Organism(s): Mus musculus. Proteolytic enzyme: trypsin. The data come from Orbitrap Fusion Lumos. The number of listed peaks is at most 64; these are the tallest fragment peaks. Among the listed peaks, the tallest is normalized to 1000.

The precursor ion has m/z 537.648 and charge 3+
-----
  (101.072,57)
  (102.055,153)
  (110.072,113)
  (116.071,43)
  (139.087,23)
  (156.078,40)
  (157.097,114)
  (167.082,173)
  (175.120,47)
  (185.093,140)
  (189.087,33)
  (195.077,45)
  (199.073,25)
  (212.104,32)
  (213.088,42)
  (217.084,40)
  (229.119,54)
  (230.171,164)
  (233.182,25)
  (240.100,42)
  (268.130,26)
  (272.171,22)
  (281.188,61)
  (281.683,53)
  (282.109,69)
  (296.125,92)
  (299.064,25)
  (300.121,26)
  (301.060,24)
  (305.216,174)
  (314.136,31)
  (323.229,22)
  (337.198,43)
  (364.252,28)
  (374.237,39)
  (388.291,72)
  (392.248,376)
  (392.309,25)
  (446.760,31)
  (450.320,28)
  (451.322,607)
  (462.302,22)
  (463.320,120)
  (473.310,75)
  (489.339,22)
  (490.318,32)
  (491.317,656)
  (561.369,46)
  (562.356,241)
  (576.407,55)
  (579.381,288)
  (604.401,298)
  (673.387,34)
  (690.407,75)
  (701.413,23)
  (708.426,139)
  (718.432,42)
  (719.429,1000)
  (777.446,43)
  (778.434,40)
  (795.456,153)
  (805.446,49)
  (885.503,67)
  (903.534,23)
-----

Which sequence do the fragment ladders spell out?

Precursor record: m/z 537.648 | charge 3+ | neutral mass 1609.922 Da.

The y ladder begins at 19.018 (water plus a proton) and is read from the C-terminus:
y1 451.322: +432.304 = K(+304.21)
y2 579.381: +128.059 = Q
y3 708.426: +129.045 = E
y4 795.456: +87.030 = S
Remaining mass between the last y ion and MH+: 815.47 = a stretch that the mass alone does not identify

b series, read from the N-terminus, starting from a proton (1.007):
b1 392.248: +391.241 = S with the terminal +304.21
b2 491.317: +99.069 = V
b3 604.401: +113.084 = L/I
b4 719.429: +115.028 = D

b 719.429 plus y 795.456 differs from the neutral mass plus two protons by 97.05 = P

The assignment is (tmtpro)-SVIDPSEQK(tmtpro), and calculation gives its mass as 1609.917 Da. Note that the steps do not separate L from I.

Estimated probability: 0.99
Marked peaks: 451.322 -> y1+, 579.381 -> y2+, 708.426 -> y3+, 795.456 -> y4+, 446.760 -> y5++, 392.248 -> b1+, 491.317 -> b2+, 604.401 -> b3+, 719.429 -> b4+, 561.369 -> y2-H2O+, 562.356 -> y2-NH3+, 281.683 -> y2-NH3++, 690.407 -> y3-H2O+, 777.446 -> y4-H2O+, 778.434 -> y4-NH3+, 473.310 -> b2-H2O+, 701.413 -> b4-H2O+, 885.503 -> b6-H2O+, 364.252 -> a1+, 463.320 -> a2+, 576.407 -> a3+, 157.097 -> int PS-CO, 167.082 -> int PS-H2O, 185.093 -> int PS, 189.087 -> int SE-CO, 199.073 -> int SE-H2O, 213.088 -> int DP, 217.084 -> int SE, 229.119 -> int ID, 282.109 -> int DPS-H2O, 296.125 -> int PSE-H2O, 300.121 -> int DPS, 314.136 -> int PSE, 101.072 -> Imm-Q, 102.055 -> Imm-E, 305.216 -> tag ion